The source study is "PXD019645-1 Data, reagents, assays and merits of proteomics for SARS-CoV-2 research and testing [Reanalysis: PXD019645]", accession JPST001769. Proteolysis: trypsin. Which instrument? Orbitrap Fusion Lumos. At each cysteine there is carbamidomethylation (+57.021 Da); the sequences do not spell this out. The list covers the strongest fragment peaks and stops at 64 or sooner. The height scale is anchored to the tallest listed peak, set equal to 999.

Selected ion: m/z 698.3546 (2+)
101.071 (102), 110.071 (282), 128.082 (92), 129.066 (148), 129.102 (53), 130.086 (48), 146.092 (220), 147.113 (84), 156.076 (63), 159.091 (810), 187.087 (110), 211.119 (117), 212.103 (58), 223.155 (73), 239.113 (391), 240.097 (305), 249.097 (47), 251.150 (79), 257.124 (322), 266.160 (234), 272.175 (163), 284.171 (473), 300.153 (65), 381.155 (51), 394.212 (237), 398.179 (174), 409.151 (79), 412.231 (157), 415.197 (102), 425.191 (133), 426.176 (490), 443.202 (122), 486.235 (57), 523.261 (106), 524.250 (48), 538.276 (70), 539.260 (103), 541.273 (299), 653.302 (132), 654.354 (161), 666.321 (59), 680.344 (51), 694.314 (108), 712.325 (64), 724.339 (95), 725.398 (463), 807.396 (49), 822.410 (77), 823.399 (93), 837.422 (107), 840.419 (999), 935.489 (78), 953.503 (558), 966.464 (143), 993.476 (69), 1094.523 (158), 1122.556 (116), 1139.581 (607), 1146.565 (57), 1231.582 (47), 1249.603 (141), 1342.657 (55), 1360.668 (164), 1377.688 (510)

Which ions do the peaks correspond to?
101.071 a1, 110.071 imm H, 129.102 y1-H2O, 130.086 y1-NH3, 147.113 y1, 159.091 imm W, 239.113 b2-H2O, 240.097 b2-NH3, 257.124 b2, 266.160 y2-H2O, 284.171 y2, 300.153 IDA internal, 412.231 y3, 415.197 WID internal, 425.191 b3-H2O, 426.176 b3-NH3, 443.202 b3, 486.235 WIDA internal, 523.261 y4-H2O, 524.250 y4-NH3, 538.276 b4-H2O, 539.260 b4-NH3, 541.273 y4, 653.302 b5-H2O, 654.354 y5, 724.339 b6-H2O, 725.398 y6, 822.410 y7-H2O, 823.399 y7-NH3, 837.422 b7-H2O, 840.419 y7, 935.489 y8-H2O, 953.503 y8, 966.464 b8-H2O, 1094.523 b9-H2O, 1122.556 y9-NH3, 1139.581 y9, 1231.582 b10-H2O, 1249.603 b10

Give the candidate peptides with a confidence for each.
  QQWIDAIEQHK: confident

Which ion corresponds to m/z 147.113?
m/z 147.113 is assigned as y1, that is, the last residue (K), charge 1+.

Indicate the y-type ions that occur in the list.
y1, y2, y3, y4, y5, y6, y7, y8 and y9.